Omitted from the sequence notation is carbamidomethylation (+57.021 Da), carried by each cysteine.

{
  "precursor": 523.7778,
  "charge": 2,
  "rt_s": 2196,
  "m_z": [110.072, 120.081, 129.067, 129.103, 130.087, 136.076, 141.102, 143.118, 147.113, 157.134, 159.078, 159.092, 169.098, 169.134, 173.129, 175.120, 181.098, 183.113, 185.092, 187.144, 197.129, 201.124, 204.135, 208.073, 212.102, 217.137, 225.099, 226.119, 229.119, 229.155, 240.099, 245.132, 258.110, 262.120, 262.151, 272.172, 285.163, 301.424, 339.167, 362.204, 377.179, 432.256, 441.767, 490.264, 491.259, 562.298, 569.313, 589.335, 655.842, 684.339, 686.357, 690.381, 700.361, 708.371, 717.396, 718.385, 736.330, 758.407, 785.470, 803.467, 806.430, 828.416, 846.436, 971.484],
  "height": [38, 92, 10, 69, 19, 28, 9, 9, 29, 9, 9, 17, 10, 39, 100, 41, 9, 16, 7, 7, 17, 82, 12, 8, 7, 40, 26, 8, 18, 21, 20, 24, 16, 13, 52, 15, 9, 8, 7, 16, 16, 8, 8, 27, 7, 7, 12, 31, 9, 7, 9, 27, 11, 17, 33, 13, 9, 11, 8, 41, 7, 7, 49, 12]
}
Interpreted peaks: 173.129 = a2, 175.120 = y1, 183.113 = b2-H2O, 201.124 = b2, 262.151 = y2, 377.179 = y3, 490.264 = y4, 589.335 = y5, 700.361 = y6-NH3, 717.396 = y6, 828.416 = y7-H2O, 846.436 = y7
Peptide call: SLEQVIDSR - secure
Modifications: none | Chemical formula: C43H75N13O17 | Calculated mass: 1045.5404 Da | Precursor error: +0.6 ppm | Bond coverage: 7 of 8 | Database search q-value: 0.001 | From protein: Sterol carrier protein 2 (scp2a, Q6P4V5) | Residues: 198-206 | Measured neutral mass: 1045.541 Da | Specificity: one end was not made by the enzyme

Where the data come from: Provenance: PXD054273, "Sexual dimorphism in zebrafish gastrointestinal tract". Sample species: Danio rerio. Sample details: material: gastrointestinal tract. The peptides come from proteins digested with trypsin. Which instrument and fragmentation? Q Exactive HF and HCD.